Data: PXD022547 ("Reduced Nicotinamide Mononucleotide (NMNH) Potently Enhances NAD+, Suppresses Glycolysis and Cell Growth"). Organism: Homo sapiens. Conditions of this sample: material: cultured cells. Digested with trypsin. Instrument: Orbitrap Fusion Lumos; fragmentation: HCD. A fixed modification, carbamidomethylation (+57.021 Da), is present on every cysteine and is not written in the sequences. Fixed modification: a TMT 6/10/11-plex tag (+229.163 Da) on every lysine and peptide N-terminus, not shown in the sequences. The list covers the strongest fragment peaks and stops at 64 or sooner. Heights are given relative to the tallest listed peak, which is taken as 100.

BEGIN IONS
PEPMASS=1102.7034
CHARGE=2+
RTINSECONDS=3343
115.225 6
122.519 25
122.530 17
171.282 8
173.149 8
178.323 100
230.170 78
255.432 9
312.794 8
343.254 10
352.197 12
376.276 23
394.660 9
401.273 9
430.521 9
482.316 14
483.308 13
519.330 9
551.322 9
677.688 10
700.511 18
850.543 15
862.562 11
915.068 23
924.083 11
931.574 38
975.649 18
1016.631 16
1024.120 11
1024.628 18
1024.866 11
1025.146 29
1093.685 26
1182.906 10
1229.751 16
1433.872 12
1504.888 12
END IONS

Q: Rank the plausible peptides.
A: IKATVEELKEK
Confidence: 0.99

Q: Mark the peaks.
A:
- 376.276: y1
- 862.562: y3
- 975.649: y4
- 1433.872: y8
- 1504.888: y9
- 931.574: y10++
- 343.254: b1
- 700.511: b2
- 1229.751: b7
- 850.543: b9++
- 915.068: b10++
- 1093.685: prec-H2O++
- 230.170: intact tag

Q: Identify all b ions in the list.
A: b1, b2, b7, b9 and b10.

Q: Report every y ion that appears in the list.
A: y1, y3, y4, y8, y9 and y10.

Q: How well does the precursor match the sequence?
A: The expected m/z is 1102.7054, making the error -1.8 ppm.

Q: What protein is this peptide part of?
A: Luc7-like protein 3 (LUC7L3, O95232), residues 223 to 233.